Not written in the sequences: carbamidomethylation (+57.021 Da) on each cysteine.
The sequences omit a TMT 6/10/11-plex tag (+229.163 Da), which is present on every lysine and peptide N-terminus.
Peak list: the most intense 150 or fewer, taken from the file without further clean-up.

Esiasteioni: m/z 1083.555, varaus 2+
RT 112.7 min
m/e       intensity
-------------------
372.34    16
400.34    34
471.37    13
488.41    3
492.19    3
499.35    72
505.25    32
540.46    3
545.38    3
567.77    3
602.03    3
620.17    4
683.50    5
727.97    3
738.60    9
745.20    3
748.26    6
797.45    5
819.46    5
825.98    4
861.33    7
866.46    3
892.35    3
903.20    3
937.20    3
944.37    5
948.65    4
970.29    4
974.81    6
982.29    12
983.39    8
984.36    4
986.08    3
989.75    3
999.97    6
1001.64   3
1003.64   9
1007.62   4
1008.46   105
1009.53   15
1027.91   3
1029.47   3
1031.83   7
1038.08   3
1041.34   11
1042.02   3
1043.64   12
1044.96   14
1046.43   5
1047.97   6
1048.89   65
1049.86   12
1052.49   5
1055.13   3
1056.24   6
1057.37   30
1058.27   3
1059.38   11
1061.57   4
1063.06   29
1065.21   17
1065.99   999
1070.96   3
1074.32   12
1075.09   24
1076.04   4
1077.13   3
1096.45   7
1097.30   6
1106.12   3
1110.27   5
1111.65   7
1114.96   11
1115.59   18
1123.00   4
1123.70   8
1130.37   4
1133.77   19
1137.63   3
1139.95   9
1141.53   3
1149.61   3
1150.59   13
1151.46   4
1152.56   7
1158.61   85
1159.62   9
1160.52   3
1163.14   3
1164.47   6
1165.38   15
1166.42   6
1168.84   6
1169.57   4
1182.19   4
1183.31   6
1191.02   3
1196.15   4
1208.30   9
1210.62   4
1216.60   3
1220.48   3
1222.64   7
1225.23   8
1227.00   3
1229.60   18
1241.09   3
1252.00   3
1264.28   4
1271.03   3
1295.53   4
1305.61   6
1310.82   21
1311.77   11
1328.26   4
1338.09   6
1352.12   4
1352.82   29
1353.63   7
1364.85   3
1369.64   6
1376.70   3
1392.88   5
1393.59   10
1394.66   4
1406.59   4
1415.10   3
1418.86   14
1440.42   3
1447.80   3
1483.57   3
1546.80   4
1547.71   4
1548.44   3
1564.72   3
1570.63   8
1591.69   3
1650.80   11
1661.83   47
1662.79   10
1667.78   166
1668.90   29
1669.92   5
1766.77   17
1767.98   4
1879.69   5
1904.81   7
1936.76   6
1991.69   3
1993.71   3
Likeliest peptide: GLVPSNFVDFIQDNESR
Certainty: fairly high, 90%
Modifications: only the fixed ones
Matched intensity: 23%
Cleavages seen: 4 of 16
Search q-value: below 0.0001
Protein match: RIMS-binding protein 2 (Rimbp2, Q80U40)
Observed mass: 2165.095 Da
Residues the ladder does not order: G1-L2, P4-D9, F10-D13, N14-R17
What each peak is:
y14 1667.78
y8 1008.46
b9 1158.61
b3 499.35
b13 1661.83
b2 400.34
y4 505.25
y14 isotope 1668.90
y8 isotope 1009.53
b13 isotope 1662.79
b9 isotope 1159.62

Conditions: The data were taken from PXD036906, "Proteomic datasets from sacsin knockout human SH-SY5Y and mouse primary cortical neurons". The sample derives from Mus musculus. Peptides were generated by digestion with trypsin. Fragmentation mode: CID. MS2 resolution: low (0.5 m/z tolerance).